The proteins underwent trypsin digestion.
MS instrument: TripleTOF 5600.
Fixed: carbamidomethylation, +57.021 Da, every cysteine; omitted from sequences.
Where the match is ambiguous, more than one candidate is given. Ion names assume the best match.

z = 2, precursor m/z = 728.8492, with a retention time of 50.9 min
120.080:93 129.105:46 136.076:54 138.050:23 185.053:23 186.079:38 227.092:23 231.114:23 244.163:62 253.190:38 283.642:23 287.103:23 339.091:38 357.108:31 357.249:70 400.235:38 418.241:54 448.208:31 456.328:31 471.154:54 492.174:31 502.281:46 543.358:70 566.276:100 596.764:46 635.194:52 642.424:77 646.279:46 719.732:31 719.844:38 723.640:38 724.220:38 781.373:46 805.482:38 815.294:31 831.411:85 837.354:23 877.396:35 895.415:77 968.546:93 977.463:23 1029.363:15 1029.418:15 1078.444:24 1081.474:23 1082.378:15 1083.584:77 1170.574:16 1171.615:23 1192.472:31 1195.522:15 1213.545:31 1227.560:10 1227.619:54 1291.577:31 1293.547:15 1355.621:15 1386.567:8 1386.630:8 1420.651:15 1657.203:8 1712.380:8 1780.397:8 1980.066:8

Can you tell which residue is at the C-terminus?
Lysine (K)

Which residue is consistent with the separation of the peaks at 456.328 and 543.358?
For a gap of 87.030, the match is serine (S), with residue mass 87.032.

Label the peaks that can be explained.
968.546 y8, 642.424 y6, 1083.584 y9, 357.249 y3, 543.358 y5, 244.163 y2, 136.076 Imm-Y, 471.154 b5-H2O, 1227.619 y11, 635.194 b6-NH3, 719.844 precursor-H2O(2+), 805.482 y7, 357.108 b4-NH3, 456.328 y4, 815.294 b7, 1213.545 b11, 287.103 b3, 1195.522 b11-H2O, 1293.547 b12-NH3

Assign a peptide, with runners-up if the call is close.
DNGSDYYVSVLPK
Probability correct: 0.99

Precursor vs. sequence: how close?
Referenced to the computed m/z of 728.8514, the error is -3.0 ppm.

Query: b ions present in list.
b3, b7 and b11.

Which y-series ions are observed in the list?
y2, y3, y4, y5, y6, y7, y8, y9 and y11.

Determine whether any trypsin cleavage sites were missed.
None were missed.